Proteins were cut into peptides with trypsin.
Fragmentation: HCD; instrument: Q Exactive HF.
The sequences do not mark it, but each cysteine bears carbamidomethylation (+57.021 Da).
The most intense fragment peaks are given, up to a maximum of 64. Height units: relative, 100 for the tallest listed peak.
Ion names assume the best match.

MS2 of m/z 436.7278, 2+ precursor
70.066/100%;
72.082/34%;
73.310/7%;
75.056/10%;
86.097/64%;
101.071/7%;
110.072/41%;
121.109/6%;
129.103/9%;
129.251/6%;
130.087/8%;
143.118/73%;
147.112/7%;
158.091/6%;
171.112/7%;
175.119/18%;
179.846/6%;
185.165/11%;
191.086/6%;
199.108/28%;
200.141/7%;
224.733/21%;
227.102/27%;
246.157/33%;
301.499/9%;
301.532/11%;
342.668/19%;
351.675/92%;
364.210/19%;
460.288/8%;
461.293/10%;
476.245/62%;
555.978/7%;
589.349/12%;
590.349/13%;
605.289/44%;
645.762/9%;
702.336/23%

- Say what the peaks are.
  175.119 -> y1; 246.157 -> y2; 476.245 -> y4; 605.289 -> y5; 702.336 -> y6; 351.675 -> y6++; 171.112 -> b2; 158.091 -> y1-NH3; 342.668 -> y6-H2O++; 143.118 -> a2; 199.108 -> internal PE-CO; 227.102 -> internal PE; 70.066 -> immonium P; 86.097 -> immonium L/I

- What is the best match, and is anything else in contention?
  GIPETEAR (99%)